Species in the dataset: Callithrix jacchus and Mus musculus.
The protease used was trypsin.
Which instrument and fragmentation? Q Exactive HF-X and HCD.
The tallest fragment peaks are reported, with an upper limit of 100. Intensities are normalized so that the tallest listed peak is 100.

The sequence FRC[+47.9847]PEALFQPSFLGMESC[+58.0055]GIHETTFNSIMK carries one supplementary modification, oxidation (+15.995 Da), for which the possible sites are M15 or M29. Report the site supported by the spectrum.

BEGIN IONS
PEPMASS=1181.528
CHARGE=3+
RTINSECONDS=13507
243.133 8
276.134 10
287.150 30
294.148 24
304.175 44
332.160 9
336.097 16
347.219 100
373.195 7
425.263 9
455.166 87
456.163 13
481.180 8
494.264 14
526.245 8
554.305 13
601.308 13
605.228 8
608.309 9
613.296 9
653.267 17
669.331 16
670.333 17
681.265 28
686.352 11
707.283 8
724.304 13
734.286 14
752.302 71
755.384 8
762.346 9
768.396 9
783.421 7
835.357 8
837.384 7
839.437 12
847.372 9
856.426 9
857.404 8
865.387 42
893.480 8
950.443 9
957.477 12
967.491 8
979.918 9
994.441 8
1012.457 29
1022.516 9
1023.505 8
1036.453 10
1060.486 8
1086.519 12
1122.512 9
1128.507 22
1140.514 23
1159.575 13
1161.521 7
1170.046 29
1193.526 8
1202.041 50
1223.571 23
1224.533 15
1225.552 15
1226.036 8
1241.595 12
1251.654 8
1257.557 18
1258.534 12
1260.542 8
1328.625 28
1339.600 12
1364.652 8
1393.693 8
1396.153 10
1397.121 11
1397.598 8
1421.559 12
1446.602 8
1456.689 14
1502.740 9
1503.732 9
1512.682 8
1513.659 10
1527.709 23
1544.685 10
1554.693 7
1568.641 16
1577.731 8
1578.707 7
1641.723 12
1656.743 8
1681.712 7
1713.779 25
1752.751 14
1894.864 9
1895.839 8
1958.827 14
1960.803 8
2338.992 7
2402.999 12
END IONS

It sits on M29: FRC[+47.9847]PEALFQPSFLGMESC[+58.0055]GIHETTFNSIM[+15.9949]K. Supporting ion data: y_2 at 294.148, y_4 at 494.264 and y_10 at 1223.571. Fit: M29, not M15.

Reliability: fairly high
Identified fragments: 294.148 (y_2), 494.264 (y_4), 608.309 (y_5), 755.384 (y_6), 856.426 (y_7), 957.477 (y_8), 1086.519 (y_9), 1223.571 (y_10), 1393.693 (y_12), 1554.693 (y_13), 1641.723 (y_14), 1958.827 (y_17), 979.918 (y_17 2+), 1036.453 (y_18 2+), 1202.041 (y_21 2+), 1339.600 (y_23 2+), 1396.153 (y_24 2+), 304.175 (b_2), 455.166 (b_3), 681.265 (b_5), 752.302 (b_6), 865.387 (b_7), 1012.457 (b_8), 1140.514 (b_9), 1022.516 (y_9-CH4SO), 1159.575 (y_10-CH4SO), 1577.731 (y_14-CH4SO), 1752.751 (y_15-H2O), 1193.526 (y_21-NH3 2+), 1257.557 (y_22-NH3 2+), 287.150 (b_2-NH3), 734.286 (b_6-H2O), 847.372 (b_7-H2O), 994.441 (b_8-H2O), 1122.512 (b_9-H2O), 653.267 (a_5), 724.304 (a_6), 276.134 (internal FQ), 332.160 (internal PSF), 686.352 (internal PEALFQ)